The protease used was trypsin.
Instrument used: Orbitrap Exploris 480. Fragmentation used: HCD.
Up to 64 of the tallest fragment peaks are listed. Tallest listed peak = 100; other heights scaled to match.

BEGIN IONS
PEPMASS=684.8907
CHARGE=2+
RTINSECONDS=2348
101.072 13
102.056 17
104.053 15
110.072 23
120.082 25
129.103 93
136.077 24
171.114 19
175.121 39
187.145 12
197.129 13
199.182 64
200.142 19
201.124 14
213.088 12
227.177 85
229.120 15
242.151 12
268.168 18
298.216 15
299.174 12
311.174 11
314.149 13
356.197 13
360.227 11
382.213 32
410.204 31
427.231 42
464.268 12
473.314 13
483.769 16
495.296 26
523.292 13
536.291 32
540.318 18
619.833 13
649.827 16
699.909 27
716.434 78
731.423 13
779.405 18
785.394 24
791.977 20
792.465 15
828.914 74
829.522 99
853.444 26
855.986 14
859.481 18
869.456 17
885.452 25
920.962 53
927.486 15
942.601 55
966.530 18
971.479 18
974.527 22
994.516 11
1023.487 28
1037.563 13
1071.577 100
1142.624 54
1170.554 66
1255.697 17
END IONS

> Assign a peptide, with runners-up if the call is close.
ILAPDELRELLS
Match probability: 0.98

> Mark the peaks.
102.056 -> imm(E); 199.182 -> a2; 201.124 -> y2-18; 227.177 -> b2; 298.216 -> b3; 536.291 -> y9^2; 619.833 -> y11-17^2; 859.481 -> y7; 974.527 -> y8; 1037.563 -> b9; 1071.577 -> y9; 1142.624 -> y10; 1255.697 -> y11
Further peaks fit a co-eluting peptide: LGANAILGVSLAAAK (2+), giving 171.114 -> b2; 242.151 -> b3; 356.197 -> b4; 360.227 -> y4; 427.231 -> b5; 473.314 -> y5; 540.318 -> b6; 716.434 -> y8; 829.522 -> y9; 942.601 -> y10